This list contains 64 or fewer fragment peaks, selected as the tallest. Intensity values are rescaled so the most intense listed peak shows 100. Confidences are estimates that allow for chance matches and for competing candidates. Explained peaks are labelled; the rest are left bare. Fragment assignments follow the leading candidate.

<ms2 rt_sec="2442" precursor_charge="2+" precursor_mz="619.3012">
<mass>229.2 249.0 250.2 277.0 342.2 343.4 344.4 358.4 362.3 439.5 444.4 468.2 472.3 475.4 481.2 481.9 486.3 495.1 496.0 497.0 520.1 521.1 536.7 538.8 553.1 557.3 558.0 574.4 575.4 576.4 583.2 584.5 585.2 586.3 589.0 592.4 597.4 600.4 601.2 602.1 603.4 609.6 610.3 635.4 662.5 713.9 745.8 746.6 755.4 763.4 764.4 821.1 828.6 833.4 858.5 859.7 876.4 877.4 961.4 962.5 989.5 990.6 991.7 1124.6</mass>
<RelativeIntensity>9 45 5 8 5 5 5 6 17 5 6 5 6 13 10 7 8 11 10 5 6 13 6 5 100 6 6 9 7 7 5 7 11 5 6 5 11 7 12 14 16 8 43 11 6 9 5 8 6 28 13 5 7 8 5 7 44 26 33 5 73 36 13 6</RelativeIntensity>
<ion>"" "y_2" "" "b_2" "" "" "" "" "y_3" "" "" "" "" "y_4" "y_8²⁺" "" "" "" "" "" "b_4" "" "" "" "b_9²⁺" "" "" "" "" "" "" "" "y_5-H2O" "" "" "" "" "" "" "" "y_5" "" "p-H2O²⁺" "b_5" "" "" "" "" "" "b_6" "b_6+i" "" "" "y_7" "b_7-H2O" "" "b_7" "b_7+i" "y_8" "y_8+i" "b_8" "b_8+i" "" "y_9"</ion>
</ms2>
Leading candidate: LYKDDQLLDD (prob. 0.99)
Elemental formula: C54H84N12O21; Theoretical neutral mass: 1236.5874 Da; Bonds covered: 9 of 9; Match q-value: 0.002; Taxon: Mus musculus; Specificity: one end was not made by the enzyme

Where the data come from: The sample was obtained from Mus musculus. Sample details: strain: embryonic stem cells; material: nuclear extract; genotype: wild type; treatment: anti-Elongin A antibody pull-down; extract: co-immunoprecipitation, in-gel trypsin digest. Proteins were proteolysed with trypsin. Spectra from LTQ Orbitrap Velos, fragmentation method CID. Fragment m/z values are accurate only to about 0.5.